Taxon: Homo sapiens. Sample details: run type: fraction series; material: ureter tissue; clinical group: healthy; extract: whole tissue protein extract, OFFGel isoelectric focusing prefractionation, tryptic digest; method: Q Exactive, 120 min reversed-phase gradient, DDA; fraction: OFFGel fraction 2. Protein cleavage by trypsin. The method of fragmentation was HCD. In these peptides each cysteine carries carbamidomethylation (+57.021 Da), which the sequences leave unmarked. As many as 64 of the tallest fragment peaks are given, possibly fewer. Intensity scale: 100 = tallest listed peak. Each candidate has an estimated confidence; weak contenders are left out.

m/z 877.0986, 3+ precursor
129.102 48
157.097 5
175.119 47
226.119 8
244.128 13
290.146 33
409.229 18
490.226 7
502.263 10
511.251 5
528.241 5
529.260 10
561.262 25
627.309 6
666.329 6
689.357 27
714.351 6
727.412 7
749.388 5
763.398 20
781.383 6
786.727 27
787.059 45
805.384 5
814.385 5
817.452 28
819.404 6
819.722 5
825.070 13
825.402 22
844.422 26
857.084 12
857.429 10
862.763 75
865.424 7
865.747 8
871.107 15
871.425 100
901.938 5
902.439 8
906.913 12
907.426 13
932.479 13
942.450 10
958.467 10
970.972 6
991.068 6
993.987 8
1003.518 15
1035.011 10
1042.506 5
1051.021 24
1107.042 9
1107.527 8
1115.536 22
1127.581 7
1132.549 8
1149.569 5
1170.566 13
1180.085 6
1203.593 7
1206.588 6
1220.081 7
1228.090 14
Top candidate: [Carbamyl]-LDKENALDRAEQAEADKKAAEDR
Est. probability: 0.99
Also possible: none
Modified residues: carbamylation on the N-terminus | Calculated mass: 2628.2739 Da | Share of listed intensity explained: 74% | Backbone bonds with an ion: 19 of 22 | Protein: Tropomyosin alpha-1 chain (TPM1, P09493) | Residues: 13-35
Peaks accounted for: 871.425 (parent-NH3³⁺); 129.102 (a1); 175.119 (y1); 787.059 (y21³⁺ M+1); 290.146 (y2); 817.452 (y7); 689.357 (y6); 786.727 (y21³⁺); 844.422 (y15²⁺); 561.262 (y5); 1051.021 (y19²⁺); 1115.536 (y20²⁺); 825.402 (y22³⁺ M+1); 409.229 (y7²⁺); 1003.518 (y9); 871.107 (parent-H2O³⁺); 1228.090 (b22²⁺); 932.479 (y8); 1170.566 (b21²⁺); 825.070 (y22³⁺); 244.128 (a2); 906.913 (b16²⁺); 1035.011 (b18²⁺); 942.450 (b8); 958.467 (y17²⁺); 529.260 (b4); 502.263 (y9²⁺); 1132.549 (y10); 902.439 (y16²⁺ M+1); 993.987 (y18²⁺); 490.226 (y4); 1203.593 (y11); 714.351 (b6); 666.329 (y12²⁺); 970.972 (b17²⁺); 901.938 (y16²⁺); 805.384 (b14-NH3²⁺); 157.097 (b1); 511.251 (b4-H2O); 1042.506 (y19-NH3²⁺)